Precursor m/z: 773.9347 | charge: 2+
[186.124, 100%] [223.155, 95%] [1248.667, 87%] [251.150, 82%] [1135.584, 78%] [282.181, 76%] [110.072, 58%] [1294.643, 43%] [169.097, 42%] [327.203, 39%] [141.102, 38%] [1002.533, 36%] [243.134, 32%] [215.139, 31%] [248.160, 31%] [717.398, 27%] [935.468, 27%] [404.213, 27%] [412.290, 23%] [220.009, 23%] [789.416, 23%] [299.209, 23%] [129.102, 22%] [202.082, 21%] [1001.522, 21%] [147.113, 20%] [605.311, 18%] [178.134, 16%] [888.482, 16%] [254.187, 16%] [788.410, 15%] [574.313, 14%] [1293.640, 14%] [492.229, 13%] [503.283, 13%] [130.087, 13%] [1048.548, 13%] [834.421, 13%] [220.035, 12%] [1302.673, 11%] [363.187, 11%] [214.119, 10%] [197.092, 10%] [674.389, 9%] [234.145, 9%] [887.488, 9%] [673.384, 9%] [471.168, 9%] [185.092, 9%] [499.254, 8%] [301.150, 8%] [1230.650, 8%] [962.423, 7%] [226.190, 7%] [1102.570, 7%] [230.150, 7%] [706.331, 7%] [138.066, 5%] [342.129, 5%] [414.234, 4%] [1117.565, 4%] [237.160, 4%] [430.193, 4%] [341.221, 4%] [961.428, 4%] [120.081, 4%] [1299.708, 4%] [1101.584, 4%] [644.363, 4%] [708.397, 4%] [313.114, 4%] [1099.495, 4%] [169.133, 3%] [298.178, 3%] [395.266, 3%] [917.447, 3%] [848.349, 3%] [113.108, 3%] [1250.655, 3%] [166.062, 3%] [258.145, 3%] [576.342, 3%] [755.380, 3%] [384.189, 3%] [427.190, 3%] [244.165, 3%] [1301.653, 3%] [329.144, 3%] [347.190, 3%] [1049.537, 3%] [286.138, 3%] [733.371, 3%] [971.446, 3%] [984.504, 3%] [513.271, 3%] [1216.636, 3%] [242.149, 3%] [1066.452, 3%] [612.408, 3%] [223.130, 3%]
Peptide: IK(cam)ISLTTQLEDTK
Chance of being right: 75%
Other candidates: none
Observed mass: 1545.855 Da
Assignments: y1-H2O at 129.102, y1-NH3 at 130.087, y1 at 147.113, y2-H2O at 230.150, y2 at 248.160, b2-NH3 at 282.181, b2 at 299.209, y3 at 363.187, b3-NH3 at 395.266, b3 at 412.290, y4 at 492.229, y5 at 605.311, b5 at 612.408, y12-H2O++ at 708.397, y12++ at 717.398, y6 at 733.371, y7 at 834.421, y8-H2O at 917.447, y8 at 935.468, y9 at 1048.548, y10-H2O at 1117.565, y10 at 1135.584, y11-H2O at 1230.650, y11 at 1248.667, b11 at 1299.708

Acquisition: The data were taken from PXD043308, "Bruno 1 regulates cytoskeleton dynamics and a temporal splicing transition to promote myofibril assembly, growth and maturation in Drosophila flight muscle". Species of origin: Drosophila melanogaster. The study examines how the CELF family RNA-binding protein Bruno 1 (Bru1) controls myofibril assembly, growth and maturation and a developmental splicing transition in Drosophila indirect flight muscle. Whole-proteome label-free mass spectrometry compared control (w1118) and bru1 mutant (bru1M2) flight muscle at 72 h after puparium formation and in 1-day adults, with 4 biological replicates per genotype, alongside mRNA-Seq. The sample: material: flight muscle. Proteins were subjected to digestion with trypsin. Precursors were fragmented using HCD; instrument: Q Exactive HF.